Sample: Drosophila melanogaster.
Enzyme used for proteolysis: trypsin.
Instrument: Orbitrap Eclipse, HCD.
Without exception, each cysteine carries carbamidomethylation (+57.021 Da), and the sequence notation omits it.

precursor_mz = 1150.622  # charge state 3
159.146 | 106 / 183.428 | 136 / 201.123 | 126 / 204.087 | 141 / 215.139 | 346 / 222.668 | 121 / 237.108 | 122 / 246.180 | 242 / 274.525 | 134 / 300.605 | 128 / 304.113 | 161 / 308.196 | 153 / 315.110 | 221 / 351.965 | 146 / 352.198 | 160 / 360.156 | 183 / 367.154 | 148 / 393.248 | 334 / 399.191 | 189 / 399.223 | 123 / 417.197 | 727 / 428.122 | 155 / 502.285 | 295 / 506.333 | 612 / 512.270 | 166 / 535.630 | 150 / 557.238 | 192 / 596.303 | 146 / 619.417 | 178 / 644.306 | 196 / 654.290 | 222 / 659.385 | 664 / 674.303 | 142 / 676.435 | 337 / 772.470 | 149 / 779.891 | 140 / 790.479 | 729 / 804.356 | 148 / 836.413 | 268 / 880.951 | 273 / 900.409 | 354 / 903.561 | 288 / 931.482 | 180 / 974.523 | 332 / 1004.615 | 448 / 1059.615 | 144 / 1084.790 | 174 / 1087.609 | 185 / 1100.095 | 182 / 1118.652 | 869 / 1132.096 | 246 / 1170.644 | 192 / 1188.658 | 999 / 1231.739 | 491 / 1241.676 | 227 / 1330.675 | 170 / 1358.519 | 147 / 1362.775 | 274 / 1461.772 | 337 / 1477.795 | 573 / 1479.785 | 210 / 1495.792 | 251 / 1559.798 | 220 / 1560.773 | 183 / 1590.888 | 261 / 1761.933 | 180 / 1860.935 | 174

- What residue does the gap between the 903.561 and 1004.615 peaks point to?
  The distance between the peaks is 101.054, which fits the residue mass of threonine (T), 101.048.

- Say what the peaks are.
  246.18 [y2 +VK], 393.25 [y3 +F], 506.33 [y4 +L], 619.42 [y5 +I], 676.44 [y6 +G], 790.48 [y7 +N], 903.56 [y8 +I], 1004.62 [y9 +T], 1118.65 [y10 +N], 1231.74 [y11 +L], 1362.78 [y12 +M], 1477.80 [y13 +D], 1590.89 [y14 +L], 215.14 [b2 +LT], 417.20 [b4 +SD], 974.52 [b9], 1087.61 [b10 +I], 1188.66 [b11 +T], 880.95 [b17++], 1330.68 [b25++], 399.19 [b4-H2O], 512.27 [b5-H2O], 1170.64 [b11-H2O], 1059.62 [a10], 304.11 [internal-TSD], 308.20 [internal-LPP], 352.20 [internal-HIT], 360.16 [internal-LDM], 659.39 [internal-PPIHIT]

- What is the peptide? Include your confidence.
  LTSDLPPIHITPPSM[Oxidation]GSVLDMLNTINGILFVK
Confidence: high

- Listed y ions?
  y2, y3, y4, y5, y6, y7, y8, y9, y10, y11, y12, y13 and y14.

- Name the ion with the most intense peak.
  The peak at m/z 1188.658 comes from b11, that is, the first 11 residues (LTSDLPPIHIT), charge 1+.

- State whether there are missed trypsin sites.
  No.